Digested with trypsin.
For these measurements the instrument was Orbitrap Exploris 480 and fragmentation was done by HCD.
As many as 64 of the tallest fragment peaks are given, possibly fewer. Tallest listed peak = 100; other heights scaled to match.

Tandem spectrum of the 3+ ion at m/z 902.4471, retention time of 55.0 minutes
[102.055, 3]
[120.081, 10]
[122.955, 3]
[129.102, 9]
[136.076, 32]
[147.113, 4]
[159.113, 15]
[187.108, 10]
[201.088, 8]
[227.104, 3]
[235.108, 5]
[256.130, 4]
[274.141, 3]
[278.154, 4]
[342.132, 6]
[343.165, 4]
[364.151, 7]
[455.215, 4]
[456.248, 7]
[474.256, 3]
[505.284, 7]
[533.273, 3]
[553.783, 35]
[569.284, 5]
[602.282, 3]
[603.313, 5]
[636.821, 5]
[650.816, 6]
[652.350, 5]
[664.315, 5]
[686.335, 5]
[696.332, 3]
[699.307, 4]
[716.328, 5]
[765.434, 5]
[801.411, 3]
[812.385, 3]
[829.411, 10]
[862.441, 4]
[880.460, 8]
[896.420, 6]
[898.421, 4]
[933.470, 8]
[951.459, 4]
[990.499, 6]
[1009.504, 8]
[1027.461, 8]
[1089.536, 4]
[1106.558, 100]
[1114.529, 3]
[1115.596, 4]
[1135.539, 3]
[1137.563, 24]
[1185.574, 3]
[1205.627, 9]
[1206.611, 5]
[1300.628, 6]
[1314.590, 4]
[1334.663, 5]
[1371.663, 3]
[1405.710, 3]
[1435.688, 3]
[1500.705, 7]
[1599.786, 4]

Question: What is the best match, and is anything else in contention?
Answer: SVSSIMKEAGFYAEVPEDLFNLMK (prob. 0.99)

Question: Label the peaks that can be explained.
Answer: 1106.558: y9, 553.783: y9 2+, 136.076: Y immonium, 1137.563: b11, 159.113: a2, 120.081: F immonium, 187.108: b2, 129.102: y1-H2O, 1205.627: y10, 201.088: internal EA, 1009.504: y8, 933.470: b9, 880.460: y7, 1500.705: b14, 456.248: b5-H2O, 364.151: internal YAE, 505.284: y4, 650.816: b12 2+, 990.499: b10, 1300.628: b12, 342.132: internal PED, 569.284: b11 2+, 652.350: y5, 686.335: b13 2+, 716.328: internal PEDLFN, 765.434: y6, 1334.663: y11, 235.108: internal YA, 603.313: y10 2+, 256.130: b3-H2O, 455.215: internal EVPE, 343.165: b4-H2O, 862.441: b8, 147.113: y1, 278.154: y2, 1599.786: b15, 1089.536: y9-NH3, 1371.663: b13, 227.104: internal PE, 102.055: E immonium, 274.141: b3, 1405.710: y12, 474.256: b5, 602.282: internal PEDLF

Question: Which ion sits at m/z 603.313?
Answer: m/z 603.313: y10 2+, the last 10 residues (VPEDLFNLMK), charge 2+.